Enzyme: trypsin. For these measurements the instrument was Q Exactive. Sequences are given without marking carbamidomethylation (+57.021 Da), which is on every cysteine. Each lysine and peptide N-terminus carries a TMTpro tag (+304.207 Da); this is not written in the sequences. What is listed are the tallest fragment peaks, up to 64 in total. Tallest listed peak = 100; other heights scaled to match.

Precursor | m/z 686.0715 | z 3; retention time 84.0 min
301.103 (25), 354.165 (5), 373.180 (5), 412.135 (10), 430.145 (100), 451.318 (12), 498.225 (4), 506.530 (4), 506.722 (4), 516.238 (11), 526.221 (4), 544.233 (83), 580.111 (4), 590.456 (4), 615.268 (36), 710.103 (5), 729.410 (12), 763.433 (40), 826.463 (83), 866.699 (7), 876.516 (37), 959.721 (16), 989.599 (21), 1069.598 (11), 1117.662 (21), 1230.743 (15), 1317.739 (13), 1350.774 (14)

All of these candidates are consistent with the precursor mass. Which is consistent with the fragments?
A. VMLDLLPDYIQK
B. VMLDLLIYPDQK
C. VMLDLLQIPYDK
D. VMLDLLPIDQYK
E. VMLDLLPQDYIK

(C)

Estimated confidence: confident
Annotated peaks:
y1: 451.318
y3: 729.410
y4: 826.463
b4: 763.433
b5: 876.516
b6: 989.599
b7: 1117.662
b8: 1230.743